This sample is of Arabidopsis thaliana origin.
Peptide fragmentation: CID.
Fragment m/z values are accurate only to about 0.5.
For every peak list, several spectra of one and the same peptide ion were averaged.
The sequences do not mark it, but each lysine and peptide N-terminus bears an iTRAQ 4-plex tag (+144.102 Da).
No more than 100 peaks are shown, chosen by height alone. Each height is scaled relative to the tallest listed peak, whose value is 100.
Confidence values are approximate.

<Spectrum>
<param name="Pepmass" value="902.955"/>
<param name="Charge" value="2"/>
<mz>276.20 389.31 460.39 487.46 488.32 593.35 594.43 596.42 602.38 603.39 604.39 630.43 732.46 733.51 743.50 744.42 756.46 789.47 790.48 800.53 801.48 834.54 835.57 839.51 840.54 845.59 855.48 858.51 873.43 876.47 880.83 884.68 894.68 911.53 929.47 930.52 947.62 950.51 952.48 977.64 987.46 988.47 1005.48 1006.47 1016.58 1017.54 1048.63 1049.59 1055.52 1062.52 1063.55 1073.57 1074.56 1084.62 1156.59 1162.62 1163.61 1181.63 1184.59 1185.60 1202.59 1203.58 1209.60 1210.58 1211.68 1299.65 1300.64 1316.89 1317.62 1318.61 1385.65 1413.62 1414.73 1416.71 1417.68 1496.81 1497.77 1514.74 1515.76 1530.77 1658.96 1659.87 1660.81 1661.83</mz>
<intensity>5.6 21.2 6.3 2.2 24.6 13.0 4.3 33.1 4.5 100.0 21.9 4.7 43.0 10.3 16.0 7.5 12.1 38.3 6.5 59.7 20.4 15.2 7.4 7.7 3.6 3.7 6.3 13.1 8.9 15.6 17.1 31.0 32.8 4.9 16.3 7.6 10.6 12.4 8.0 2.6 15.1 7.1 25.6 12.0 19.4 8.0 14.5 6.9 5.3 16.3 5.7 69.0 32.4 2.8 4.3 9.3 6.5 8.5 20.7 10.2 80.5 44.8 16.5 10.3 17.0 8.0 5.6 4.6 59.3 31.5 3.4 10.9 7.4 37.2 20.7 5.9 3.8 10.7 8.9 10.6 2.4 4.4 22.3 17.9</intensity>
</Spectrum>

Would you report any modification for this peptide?
Modifications to report: none.

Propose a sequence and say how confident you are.
1. MIVDEGSEGFGFTK	confident, 99%

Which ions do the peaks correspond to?
b1 276.20; b2 389.31; a3 460.39; b3 488.32; y4 596.42; b4 603.39; b4 M+1 604.39; b5 732.46; b5 M+1 733.51; y5 743.50; y5 M+1 744.42; y13-H2O++ 756.46; b6 789.47; b6 M+1 790.48; y6 800.53; y6 M+1 801.48; b7-H2O 858.51; b7 876.47; y7-H2O 911.53; y7 929.47; y7 M+1 930.52; b8-H2O 987.46; b8-H2O M+1 988.47; b8 1005.48; b8 M+1 1006.47; y8 1016.58; y8 M+1 1017.54; y9-H2O 1055.52; b9 1062.52; b9 M+1 1063.55; y9 1073.57; y9 M+1 1074.56; a10 1181.63; y10-H2O 1184.59; y10 1202.59; y10 M+1 1203.58; b10 1209.60; b10 M+1 1210.58; y11-H2O 1299.65; y11 1317.62; y11 M+1 1318.61; a12 1385.65; b12 1413.62; b12 M+1 1414.73; y12 1416.71; y12 M+1 1417.68; b13-H2O 1496.81; b13-H2O M+1 1497.77; b13 1514.74; b13 M+1 1515.76

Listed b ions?
b1, b2, b3, b4, b5, b6, b7, b8, b9, b10, b12 and b13.

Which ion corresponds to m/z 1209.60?
What appears at m/z 1209.60 is b10, namely the first 10 residues (MIVDEGSEGF), charge 1+.

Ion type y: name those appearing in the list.
y4, y5, y6, y7, y8, y9, y10, y11 and y12.